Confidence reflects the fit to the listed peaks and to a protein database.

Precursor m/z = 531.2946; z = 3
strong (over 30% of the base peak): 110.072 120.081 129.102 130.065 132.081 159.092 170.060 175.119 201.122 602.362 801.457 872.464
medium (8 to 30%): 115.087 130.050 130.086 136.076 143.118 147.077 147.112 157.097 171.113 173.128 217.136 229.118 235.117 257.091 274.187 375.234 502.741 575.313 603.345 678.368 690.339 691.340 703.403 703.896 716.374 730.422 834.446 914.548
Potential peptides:
1. WSLGPHLAQGGLVTR, probability 99%
PTMs: none; Monoisotopic mass: 1590.8631 Da; Mass error: -0.7 ppm; Explained intensity: 36%; Backbone bonds with an ion: 8 of 14; Protein match: Transcriptional activator, LysR family (MXAN_2128, Q1DAH1); Measured neutral mass: 1590.862 Da
Peak identities: 175.119 = y1, 375.234 = y3, 602.362 = y6, 730.422 = y7, 801.457 = y8, 914.548 = y9, 603.345 = y12++, 703.403 = y14++, 110.072 = immonium H, 159.092 = immonium W

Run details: Organism: Myxococcus xanthus DK 1622. The study asks how PilY1 and four minor pilins contribute to type IVa pilus extension in Myxococcus xanthus. Label-free proteomics was used on whole-cell extracts of cells grown on CTT agar and on pull-downs of tagged PilY1.3 or PilW3 against tagged GFP controls, to find interaction partners within the pilus machine. Conditions of this sample: strain: DK1622 derivative. Protein cleavage by trypsin. The peptides were measured on Q Exactive.